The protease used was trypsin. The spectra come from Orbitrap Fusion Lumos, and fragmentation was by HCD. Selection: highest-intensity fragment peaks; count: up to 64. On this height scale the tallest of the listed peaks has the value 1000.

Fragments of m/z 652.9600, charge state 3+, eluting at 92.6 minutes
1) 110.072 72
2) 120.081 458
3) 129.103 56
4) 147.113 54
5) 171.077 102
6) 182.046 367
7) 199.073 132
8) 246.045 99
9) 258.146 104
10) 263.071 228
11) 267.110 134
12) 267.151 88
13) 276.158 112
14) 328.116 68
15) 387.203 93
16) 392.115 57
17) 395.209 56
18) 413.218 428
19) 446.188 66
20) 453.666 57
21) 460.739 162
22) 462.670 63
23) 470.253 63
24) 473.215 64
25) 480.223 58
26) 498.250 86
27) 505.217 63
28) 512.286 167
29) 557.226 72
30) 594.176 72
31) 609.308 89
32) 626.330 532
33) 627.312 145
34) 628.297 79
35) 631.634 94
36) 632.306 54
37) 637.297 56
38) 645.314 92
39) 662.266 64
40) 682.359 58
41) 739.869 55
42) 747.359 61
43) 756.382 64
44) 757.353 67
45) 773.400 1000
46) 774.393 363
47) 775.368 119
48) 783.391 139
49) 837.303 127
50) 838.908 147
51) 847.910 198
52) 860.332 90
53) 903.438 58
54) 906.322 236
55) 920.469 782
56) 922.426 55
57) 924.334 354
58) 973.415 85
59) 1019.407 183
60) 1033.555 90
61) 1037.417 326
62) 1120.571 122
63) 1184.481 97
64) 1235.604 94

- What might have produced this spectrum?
  DM[Oxidation]ESDKDSLFFNVHEK
Confidence: firm, 99%

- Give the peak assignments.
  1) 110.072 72 [imm(H)]
2) 120.081 458 [imm(F)]
3) 129.103 56 [y1-18]
4) 147.113 54 [y1]
5) 171.077 102 [n/a]
6) 182.046 367 [n/a]
7) 199.073 132 [b2-64]
8) 246.045 99 [n/a]
9) 258.146 104 [y2-18]
10) 263.071 228 [b2]
11) 267.110 134 [int(HE)]
12) 267.151 88 [n/a]
13) 276.158 112 [y2]
14) 328.116 68 [b3-64]
15) 387.203 93 [y6^2]
16) 392.115 57 [b3]
17) 395.209 56 [y3-18]
18) 413.218 428 [y3]
19) 446.188 66 [int(SDKD)]
20) 453.666 57 [b8-18^2]
21) 460.739 162 [y7^2]
22) 462.670 63 [b8^2]
23) 470.253 63 [n/a]
24) 473.215 64 [n/a]
25) 480.223 58 [int(NVHE)]
26) 498.250 86 [int(FNVH)]
27) 505.217 63 [n/a]
28) 512.286 167 [y4]
29) 557.226 72 [n/a]
30) 594.176 72 [b5]
31) 609.308 89 [y5-17]
32) 626.330 532 [y5]
33) 627.312 145 [n/a]
34) 628.297 79 [n/a]
35) 631.634 94 [precursor-64^3]
36) 632.306 54 [n/a]
37) 637.297 56 [n/a]
38) 645.314 92 [n/a]
39) 662.266 64 [n/a]
40) 682.359 58 [y11^2]
41) 739.869 55 [y12^2]
42) 747.359 61 [n/a]
43) 756.382 64 [n/a]
44) 757.353 67 [n/a]
45) 773.400 1000 [y6]
46) 774.393 363 [n/a]
47) 775.368 119 [n/a]
48) 783.391 139 [y13^2]
49) 837.303 127 [b7]
50) 838.908 147 [y14-18^2]
51) 847.910 198 [y14^2]
52) 860.332 90 [b8-64]
53) 903.438 58 [y7-17]
54) 906.322 236 [b8-18]
55) 920.469 782 [y7]
56) 922.426 55 [n/a]
57) 924.334 354 [b8]
58) 973.415 85 [b9-64]
59) 1019.407 183 [b9-18]
60) 1033.555 90 [y8]
61) 1037.417 326 [b9]
62) 1120.571 122 [n/a]
63) 1184.481 97 [b10]
64) 1235.604 94 [y10]

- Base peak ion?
  For m/z 773.400, the assignment is y6: the last 6 residues (FNVHEK), charge 1+.

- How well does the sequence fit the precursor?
  With a calculated m/z of 652.9596, the error comes to +0.5 ppm.

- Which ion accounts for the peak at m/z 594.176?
  The peak at m/z 594.176 is the ion b5, which here means the first 5 residues (DMESD), charge 1+.